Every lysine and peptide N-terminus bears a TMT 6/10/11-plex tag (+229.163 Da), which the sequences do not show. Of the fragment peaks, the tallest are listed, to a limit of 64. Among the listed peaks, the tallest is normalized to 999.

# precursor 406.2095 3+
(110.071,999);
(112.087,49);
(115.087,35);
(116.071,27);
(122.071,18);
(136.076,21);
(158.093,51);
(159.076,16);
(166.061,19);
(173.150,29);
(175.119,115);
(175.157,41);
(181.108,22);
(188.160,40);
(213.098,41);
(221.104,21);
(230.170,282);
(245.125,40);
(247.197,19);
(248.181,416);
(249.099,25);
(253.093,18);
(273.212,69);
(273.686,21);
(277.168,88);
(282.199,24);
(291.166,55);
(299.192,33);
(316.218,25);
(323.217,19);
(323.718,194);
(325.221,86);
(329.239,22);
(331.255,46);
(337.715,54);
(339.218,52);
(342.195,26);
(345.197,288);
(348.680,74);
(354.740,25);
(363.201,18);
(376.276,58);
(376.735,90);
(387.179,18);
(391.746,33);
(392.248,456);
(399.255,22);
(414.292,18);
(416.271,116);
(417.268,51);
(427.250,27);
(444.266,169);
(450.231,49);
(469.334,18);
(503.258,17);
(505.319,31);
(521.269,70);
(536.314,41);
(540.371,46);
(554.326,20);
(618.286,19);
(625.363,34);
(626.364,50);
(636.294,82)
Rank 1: DVHDASTSR
Est. probability: 0.99
Could also be: none
Mods: only the fixed ones
Molecular formula: C46[13C]4H82N15[15N]O19
Calculated mass: 1215.6047 Da
Precursor error: +1.6 ppm
Matched intensity: 50%
Bond coverage: 7 of 8
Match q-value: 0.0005
Species: Homo sapiens
Neutral mass: 1215.607 Da
Peak annotations:
mz,ion
110.071,Imm-H
112.087,Imm-R-NH3
158.093,y1-NH3
159.076,int. AS
175.119,y1
230.170,intact tag
245.125,y2-NH3
253.093,int. HD
291.166,b3²⁺
345.197,b1
348.680,b4²⁺
363.201,y3
387.179,y7²⁺
416.271,a2
444.266,b2
450.231,y4
503.258,y5-H2O
521.269,y5
618.286,y6-H2O
636.294,y6

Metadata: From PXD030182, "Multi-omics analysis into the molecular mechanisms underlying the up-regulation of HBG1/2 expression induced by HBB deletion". Sampled organism(s): Homo sapiens. The study asks how homozygous knockout of HBB in the human erythroid progenitor cell line HUDEP2 leads to up-regulation of HBG1/2 (fetal globin). Wild-type and HBB-knockout cells (three biological replicates each) were compared by ATAC-seq, RNA-seq, TMT-labelled proteomics and TiO2-enriched phosphoproteomics. Sample details: strain: HUDEP2; material: cells; mixed conditions: wild type and HBB knockout. Protein cleavage by trypsin. Instrument: LTQ Orbitrap, HCD.